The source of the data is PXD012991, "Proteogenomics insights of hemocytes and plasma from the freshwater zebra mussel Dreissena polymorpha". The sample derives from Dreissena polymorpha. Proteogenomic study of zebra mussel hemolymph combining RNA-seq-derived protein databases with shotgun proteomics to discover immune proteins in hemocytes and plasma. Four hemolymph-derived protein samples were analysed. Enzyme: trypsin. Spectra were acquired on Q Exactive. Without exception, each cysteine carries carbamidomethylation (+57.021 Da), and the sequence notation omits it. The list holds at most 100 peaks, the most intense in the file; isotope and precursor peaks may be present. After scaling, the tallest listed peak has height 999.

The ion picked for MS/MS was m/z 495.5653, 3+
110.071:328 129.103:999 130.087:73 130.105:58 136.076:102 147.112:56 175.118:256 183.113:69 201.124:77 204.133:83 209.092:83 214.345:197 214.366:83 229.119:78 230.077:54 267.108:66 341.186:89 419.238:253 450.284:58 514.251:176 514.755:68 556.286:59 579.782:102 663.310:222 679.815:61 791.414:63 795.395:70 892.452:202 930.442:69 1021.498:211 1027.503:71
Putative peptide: LDNDPDKMHSQGK (99%)
Calculated monoisotopic mass: 1483.6725 Da
Precursor mass error: +1.0 ppm
Explained intensity: 49%
Cleavages seen: 6 of 12
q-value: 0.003
Neutral mass: 1483.674 Da
Annotated peaks:
129.103,y1-H2O+
110.071,immonium H
514.251,y9++
204.133,y2+
229.119,b2+
201.124,a2+
130.087,y1-NH3+
1027.503,y9+
930.442,y8+
514.755,y9++ isotope
556.286,y5+
130.105,y1-H2O+ isotope
147.112,y1+